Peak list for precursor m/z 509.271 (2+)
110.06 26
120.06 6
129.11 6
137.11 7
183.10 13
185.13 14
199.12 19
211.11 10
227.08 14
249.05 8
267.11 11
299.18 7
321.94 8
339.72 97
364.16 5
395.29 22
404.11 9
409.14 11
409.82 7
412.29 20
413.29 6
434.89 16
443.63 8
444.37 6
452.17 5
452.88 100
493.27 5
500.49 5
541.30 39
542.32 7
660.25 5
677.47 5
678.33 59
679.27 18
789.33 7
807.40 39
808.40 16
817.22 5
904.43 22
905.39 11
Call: LPEHEINR(+10.01)
Match probability: 0.99
PTMs: a heavy SILAC label on R8 | Elemental formula: C37[13C]6H70N10[15N]4O14 | Theoretical neutral mass: 1016.5279 Da | Measured neutral mass: 1016.527 Da
What each peak is: 110.06 is imm(H), 183.10 is a2, 185.13 is y1, 211.11 is b2, 299.18 is y2, 339.72 is y5++, 395.29 is y3-NH3 or y6-H2O++, 404.11 is y6++, 412.29 is y3, 413.29 is y3 isotope, 452.88 is y7++, 500.49 is precursor-H2O++, 541.30 is y4, 542.32 is y4 isotope, 660.25 is y5-H2O, 678.33 is y5, 679.27 is y5 isotope, 789.33 is y6-H2O, 807.40 is y6, 808.40 is y6 isotope, 904.43 is y7, 905.39 is y7 isotope

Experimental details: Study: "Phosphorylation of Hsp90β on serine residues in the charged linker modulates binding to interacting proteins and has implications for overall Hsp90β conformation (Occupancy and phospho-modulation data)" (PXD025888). Sample source (organism): Homo sapiens. Instrument for these spectra: Orbitrap Fusion. Fragment tolerance: 0.5 m/z.